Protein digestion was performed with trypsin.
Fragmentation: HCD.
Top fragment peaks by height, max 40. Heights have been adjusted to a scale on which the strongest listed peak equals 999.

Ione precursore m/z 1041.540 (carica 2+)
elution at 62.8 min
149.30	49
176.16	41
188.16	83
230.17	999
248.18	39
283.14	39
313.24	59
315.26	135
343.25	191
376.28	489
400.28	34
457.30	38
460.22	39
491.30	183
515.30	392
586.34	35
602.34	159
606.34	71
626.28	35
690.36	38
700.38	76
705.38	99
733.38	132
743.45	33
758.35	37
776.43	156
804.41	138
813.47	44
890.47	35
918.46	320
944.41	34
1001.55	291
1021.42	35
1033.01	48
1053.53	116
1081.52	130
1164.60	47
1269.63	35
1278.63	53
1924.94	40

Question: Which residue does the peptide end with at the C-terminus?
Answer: Lysine (K)

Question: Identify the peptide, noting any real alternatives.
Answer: (+229.16)-LGDSMANYPQGLDDK(+229.16), probability 90%

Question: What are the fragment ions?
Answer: cleaved tag = 230.17 | internal PQG = 283.14 | a1 = 315.26 | b1 = 343.25 | y1 = 376.28 | b2 = 400.28 | y2 = 491.30 | b3 = 515.30 | b4 = 602.34 | y3 = 606.34 | internal PQGLDD = 626.28 | a5 = 705.38 | b5 = 733.38 | y5 = 776.43 | b6 = 804.41 | b7 = 918.46 | y7 = 1001.55 | a8 = 1053.53 | b8 = 1081.52 | y8 = 1164.60

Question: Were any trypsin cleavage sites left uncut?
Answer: It has none.